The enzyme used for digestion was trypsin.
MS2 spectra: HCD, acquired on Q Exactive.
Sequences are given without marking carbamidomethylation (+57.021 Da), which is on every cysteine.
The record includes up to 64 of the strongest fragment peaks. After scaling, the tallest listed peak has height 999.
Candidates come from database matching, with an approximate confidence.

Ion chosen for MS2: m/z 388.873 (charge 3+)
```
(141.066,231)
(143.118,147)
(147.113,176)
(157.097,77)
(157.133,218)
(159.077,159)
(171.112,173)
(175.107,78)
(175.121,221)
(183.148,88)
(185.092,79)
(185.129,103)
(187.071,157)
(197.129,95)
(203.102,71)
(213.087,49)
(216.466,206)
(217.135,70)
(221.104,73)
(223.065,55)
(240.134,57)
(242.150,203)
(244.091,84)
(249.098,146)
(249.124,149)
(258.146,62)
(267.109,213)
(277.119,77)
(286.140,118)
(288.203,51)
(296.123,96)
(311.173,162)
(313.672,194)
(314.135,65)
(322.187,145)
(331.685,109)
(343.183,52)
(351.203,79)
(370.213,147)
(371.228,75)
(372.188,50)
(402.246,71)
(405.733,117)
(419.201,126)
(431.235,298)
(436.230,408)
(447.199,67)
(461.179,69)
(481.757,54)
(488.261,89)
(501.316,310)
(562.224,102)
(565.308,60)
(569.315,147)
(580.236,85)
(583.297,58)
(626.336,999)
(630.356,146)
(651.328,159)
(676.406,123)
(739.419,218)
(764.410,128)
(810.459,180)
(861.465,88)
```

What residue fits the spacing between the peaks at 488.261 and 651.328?
The residue mass of tyrosine (Y) is 163.063, which matches the gap of 163.067.

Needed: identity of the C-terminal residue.
Residue: lysine (K).

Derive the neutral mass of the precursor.
Result 1163.597 Da; calc: (m/z − 1.00728) × 3.

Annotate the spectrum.
m/z 147.113: y1 +K
m/z 351.203: y3 +GF
m/z 488.261: y4 +H
m/z 651.328: y5 +Y
m/z 764.410: y6 +L
m/z 861.465: y7 +P
m/z 431.235: y7(2+)
m/z 481.757: y8(2+) +T
m/z 203.102: b2 +TT
m/z 185.092: b2-H2O
m/z 286.140: b3-H2O
m/z 175.107: a2

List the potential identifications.
TTTPLYHGFK (very high, 99%)

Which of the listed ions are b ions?
b2.

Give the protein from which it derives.
Ubiquitin protein ligase E3 component n-recognin 4 (UBR4, A0AAA9TU63), residues 970 to 979.

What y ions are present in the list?
y1, y3, y4, y5, y6, y7 and y8.

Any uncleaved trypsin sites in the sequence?
No missed cleavages.